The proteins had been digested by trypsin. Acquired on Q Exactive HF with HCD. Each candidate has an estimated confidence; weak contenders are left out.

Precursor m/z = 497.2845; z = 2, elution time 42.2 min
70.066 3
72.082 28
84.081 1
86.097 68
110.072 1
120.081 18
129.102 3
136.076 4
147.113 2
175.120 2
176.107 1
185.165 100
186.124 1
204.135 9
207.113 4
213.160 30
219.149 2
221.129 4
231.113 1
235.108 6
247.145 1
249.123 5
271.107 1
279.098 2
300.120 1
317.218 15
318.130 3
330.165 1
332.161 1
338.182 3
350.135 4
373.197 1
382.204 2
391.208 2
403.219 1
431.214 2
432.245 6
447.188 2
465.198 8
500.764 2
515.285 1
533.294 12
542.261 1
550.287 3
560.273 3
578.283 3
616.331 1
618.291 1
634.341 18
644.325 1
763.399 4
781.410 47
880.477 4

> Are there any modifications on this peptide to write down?
No, there is none to report.

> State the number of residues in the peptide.
9 residues long.

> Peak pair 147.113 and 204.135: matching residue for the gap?
With a residue mass of 57.021, glycine (G) matches the gap of 57.022.

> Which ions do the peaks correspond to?
72.082 immonium V, 84.081 immonium K-NH3, 86.097 immonium L/I, 120.081 immonium F, 129.102 y(1)-H2O, 147.113 y(1), 185.165 a(2), 186.124 y(2)-H2O, 204.135 y(2), 213.160 b(2), 219.149 int(VF-CO), 221.129 int(FT-CO), 231.113 int(FT-H2O), 247.145 int(VF), 249.123 int(FT), 300.120 int(TTD-H2O), 317.218 y(3), 318.130 int(TTD), 330.165 int(TDL), 382.204 y(7)-H2O 2+, 391.208 y(7) 2+, 431.214 int(TTDL), 432.245 y(4), 465.198 int(FTTD), 515.285 y(5)-H2O, 533.294 y(5), 616.331 y(6)-H2O, 634.341 y(6), 763.399 y(7)-H2O, 781.410 y(7), 880.477 y(8)

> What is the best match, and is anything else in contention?
LVFTTDLGK
Assignment confidence: 99%
Other possibilities: none

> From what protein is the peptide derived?
UDP-glucose 6-dehydrogenase (slr1299, P72834), residues 64 to 72.

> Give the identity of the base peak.
The peak at m/z 185.165 is a(2): the first 2 residues (LV), charge 1+, minus CO.